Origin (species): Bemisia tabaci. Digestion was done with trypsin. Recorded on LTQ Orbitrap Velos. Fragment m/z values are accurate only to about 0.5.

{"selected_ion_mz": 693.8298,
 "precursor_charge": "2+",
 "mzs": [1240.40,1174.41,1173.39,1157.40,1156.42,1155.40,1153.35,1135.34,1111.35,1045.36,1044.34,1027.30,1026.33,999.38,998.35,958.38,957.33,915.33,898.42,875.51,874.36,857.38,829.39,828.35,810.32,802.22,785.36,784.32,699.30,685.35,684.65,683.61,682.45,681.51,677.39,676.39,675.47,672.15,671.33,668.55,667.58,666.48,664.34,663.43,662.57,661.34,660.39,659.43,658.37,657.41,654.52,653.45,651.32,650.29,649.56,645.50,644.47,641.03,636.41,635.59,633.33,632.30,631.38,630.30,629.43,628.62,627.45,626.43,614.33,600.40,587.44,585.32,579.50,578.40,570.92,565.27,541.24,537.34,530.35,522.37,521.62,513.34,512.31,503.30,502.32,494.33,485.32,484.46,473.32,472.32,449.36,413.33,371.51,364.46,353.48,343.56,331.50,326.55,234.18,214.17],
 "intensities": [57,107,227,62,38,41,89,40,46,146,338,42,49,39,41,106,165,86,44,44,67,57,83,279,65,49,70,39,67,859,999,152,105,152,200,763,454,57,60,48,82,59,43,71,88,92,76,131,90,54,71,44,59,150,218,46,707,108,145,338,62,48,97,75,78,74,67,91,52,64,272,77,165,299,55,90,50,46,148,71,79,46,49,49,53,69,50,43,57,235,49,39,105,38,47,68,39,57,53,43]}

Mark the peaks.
{"y2": 234.18, "y4": 472.32, "y5": 585.32, "y6": 699.30, "y7": 828.35, "y8": 957.33, "y9": 1044.34, "y10": 1173.39, "y10(2+)": 587.44, "y11(2+)": 644.47, "b7": 802.22, "b8": 915.33, "b10": 1153.35, "b11": 1240.40, "y7-18": 810.32, "y9-18": 1026.33, "y10-18": 1155.40, "b9-18": 998.35, "b10-18": 1135.34, "precursor-18(2+)": 684.65, "y4+i": 473.32, "y7+i": 829.39, "y8+i": 958.38, "y9+i": 1045.36, "y10+i": 1174.41}

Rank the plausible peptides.
VNESEENLTHSK
Posterior probability: 0.99
Alternatives: -

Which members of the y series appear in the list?
y2, y4, y5, y6, y7, y8, y9, y10 and y11.

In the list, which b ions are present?
b7, b8, b10 and b11.

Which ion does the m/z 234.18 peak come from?
m/z: 234.18 | Ion: y2 | Description: the last 2 residues (SK), charge 1+

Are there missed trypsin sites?
No site was missed.